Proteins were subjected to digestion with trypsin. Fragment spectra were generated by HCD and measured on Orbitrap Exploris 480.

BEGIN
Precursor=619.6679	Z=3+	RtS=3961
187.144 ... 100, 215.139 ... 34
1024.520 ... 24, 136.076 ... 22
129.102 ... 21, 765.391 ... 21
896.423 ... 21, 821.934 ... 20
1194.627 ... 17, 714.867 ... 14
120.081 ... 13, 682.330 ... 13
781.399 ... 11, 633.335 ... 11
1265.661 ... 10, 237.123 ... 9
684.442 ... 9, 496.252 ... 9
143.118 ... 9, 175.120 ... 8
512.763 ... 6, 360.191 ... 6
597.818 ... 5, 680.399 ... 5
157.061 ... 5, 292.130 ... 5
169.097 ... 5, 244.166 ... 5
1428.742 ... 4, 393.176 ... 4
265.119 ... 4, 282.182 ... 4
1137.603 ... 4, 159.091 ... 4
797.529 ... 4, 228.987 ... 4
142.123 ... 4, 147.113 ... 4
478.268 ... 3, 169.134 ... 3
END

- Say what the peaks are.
  - 175.120: y1+ +R
- 496.252: y4+ +SFS
- 682.330: y5+ +W
- 781.399: y6+ +V
- 896.423: y7+ +D
- 1024.520: y8+ +K
- 512.763: y8++
- 1137.603: y9+ +I
- 1194.627: y10+ +G
- 597.818: y10++
- 1265.661: y11+ +A
- 633.335: y11++
- 714.867: y12++ +Y
- 765.391: y13++ +T
- 821.934: y14++ +L
- 215.139: b2+ +TL
- 187.144: a2+
- 237.123: internal-TY-CO
- 265.119: internal-TY
- 292.130: internal-YAG
- 393.176: internal-TYAG
- 120.081: imm. F
- 136.076: imm. Y
- 159.091: imm. W

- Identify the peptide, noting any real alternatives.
  * TLLTYAGIKDVWSFSR	0.99

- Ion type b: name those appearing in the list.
  b2.

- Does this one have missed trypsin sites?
  1 found, after K9.